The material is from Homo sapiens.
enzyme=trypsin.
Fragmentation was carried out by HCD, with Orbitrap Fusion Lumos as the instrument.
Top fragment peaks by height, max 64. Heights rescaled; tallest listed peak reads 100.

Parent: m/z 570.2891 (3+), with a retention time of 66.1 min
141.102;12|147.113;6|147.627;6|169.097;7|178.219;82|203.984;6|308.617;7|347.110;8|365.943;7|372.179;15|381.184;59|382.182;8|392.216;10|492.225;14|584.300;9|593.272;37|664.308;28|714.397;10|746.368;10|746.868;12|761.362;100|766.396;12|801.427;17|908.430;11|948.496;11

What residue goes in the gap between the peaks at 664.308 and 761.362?
The gap comes to 97.054. The residue that fits is proline (P), residue mass 97.053.

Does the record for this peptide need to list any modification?
Yes, it has a diglycine remnant of ubiquitin on K2 and carbamidomethylation on C12.

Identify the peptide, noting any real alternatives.
- MK[GG]LNISFPATGC[Carbamidomethyl]QK	firm

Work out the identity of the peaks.
int. PA-CO (141.102); y1 (147.113); int. PA (169.097); y7-H2O^2 (372.179); y7^2 (381.184); b6-H2O^2 (392.216); y4 (492.225); y5 (593.272); y6 (664.308); b5 (714.397); y7 (761.362); b6 (801.427); y8 (908.430); b7 (948.496)

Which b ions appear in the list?
b5, b6 and b7.

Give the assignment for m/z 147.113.
The m/z 147.113 peak is y1, meaning the last residue (K), charge 1+.